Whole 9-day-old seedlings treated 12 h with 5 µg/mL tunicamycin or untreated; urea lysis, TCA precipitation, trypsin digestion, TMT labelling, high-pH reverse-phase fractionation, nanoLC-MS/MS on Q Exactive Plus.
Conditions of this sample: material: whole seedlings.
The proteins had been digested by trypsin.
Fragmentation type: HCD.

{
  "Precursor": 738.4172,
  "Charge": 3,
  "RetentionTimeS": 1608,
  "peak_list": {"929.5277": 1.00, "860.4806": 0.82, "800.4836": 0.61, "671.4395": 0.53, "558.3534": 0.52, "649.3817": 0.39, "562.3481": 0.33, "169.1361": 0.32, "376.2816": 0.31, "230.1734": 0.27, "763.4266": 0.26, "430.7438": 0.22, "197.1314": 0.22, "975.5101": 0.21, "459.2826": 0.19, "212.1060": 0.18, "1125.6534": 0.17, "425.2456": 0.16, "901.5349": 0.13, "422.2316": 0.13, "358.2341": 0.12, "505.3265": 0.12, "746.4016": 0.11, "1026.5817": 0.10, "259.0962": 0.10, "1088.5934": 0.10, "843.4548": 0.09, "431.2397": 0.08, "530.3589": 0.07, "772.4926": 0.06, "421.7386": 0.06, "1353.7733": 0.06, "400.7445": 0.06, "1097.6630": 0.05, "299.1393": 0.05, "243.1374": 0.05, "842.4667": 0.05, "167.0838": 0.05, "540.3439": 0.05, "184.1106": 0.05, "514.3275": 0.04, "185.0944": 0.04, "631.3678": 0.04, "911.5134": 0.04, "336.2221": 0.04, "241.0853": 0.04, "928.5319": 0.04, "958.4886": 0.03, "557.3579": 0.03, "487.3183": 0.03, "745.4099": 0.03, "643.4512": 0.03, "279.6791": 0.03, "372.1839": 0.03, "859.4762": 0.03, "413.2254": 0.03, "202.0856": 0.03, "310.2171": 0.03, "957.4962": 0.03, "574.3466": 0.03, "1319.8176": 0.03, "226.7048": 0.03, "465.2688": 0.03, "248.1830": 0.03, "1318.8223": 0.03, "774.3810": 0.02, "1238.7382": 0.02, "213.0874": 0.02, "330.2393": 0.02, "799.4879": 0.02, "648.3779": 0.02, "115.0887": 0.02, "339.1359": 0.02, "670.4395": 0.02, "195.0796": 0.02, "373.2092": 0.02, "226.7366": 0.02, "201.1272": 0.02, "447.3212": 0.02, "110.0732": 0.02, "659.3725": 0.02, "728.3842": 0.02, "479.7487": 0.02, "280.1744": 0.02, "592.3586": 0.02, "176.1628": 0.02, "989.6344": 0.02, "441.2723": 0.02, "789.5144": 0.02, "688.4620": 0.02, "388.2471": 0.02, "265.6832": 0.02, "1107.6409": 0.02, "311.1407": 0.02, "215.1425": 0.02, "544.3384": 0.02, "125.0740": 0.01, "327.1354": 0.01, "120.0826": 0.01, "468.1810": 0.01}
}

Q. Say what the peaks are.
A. 376.28 is y1+ +K[+229.1629], 505.33 is y2+ +E, 562.35 is y3+ +G, 649.38 is y4+ +S, 763.43 is y5+ +N, 860.48 is y6+ +P, 430.74 is y6++, 975.51 is y7+ +D, 1088.59 is y8+ +I, 358.23 is b1+ +[+229.1629]-Q, 459.28 is b2+ +T, 558.35 is b3+ +V, 671.44 is b4+ +I, 800.48 is b5+ +E, 929.53 is b6+ +E, 1026.58 is b7+ +P, 1125.65 is b8+ +V, 1238.74 is b9+ +I, 1353.77 is b10+ +D, 487.32 is y2-H2O+, 544.34 is y3-H2O+, 631.37 is y4-H2O+, 745.41 is y5-H2O+, 746.40 is y5-NH3+, 373.21 is y5-H2O++, 842.47 is y6-H2O+, 843.45 is y6-NH3+, 421.74 is y6-H2O++, 422.23 is y6-NH3++, 957.50 is y7-H2O+, 958.49 is y7-NH3+, 479.75 is y7-NH3++, 441.27 is b2-H2O+, 540.34 is b3-H2O+, 911.51 is b6-H2O+, 1107.64 is b8-H2O+, 330.24 is a1+, 530.36 is a3+, 643.45 is a4+, 772.49 is a5+, 901.53 is a6+, 1097.66 is a8+, 169.14 is internal PV-CO, 184.11 is internal PN-CO, 185.09 is internal DP-CO, 197.13 is internal PV, 201.13 is internal TV, 202.09 is internal NS, 212.11 is internal PN, 213.09 is internal DP, 215.14 is internal IE-CO, 241.09 is internal EE-H2O, 243.14 is internal IE, 259.10 is internal EE, 299.14 is internal PNS, 310.22 is internal PVI, 327.14 is internal DPN, 372.18 is internal IEE, 425.25 is internal PVID, 230.17 is whole tag, 431.24 is y6++ isotope

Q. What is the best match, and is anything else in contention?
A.
* [+229.1629]-QTVIEEPVIDPNSGEK[+229.1629], high

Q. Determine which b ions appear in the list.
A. b1, b2, b3, b4, b5, b6, b7, b8, b9 and b10.